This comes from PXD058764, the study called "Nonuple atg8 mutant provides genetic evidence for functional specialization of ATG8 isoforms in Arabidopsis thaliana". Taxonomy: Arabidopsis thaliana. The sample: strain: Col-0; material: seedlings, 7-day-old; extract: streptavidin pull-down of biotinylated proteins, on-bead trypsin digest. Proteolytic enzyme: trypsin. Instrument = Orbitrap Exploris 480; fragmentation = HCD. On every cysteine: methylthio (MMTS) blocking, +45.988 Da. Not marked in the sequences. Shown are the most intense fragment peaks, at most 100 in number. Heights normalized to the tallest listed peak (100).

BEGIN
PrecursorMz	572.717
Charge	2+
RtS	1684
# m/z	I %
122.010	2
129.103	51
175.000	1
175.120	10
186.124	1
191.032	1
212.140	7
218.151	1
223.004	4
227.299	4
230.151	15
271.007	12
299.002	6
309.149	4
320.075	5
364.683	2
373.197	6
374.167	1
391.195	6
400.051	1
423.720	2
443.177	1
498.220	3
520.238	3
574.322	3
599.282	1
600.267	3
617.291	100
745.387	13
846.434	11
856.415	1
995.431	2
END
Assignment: CCTKPESER
Confidence: 99%
Modified residues: only the fixed ones
Molecular formula: C42H73N13O16S4
Cleavages seen: 7 of 8
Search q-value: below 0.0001
Residues the ladder does not order: S7-E8
Marked peaks: y1 = 175.120; y3 = 391.195; y4 = 520.238; y5 = 617.291; y5(2+) = 309.149; y6 = 745.387; y6(2+) = 373.197; y7 = 846.434; y7(2+) = 423.720; y8 = 995.431; y8(2+) = 498.220; b2 = 299.002; b3 = 400.051; y3-NH3 = 374.167; y5-H2O = 599.282; y5-NH3 = 600.267; y6-NH3(2+) = 364.683; a1 = 122.010; a2 = 271.007; int(TK-H2O) = 212.140; int(TK) = 230.151; int(PESE) = 443.177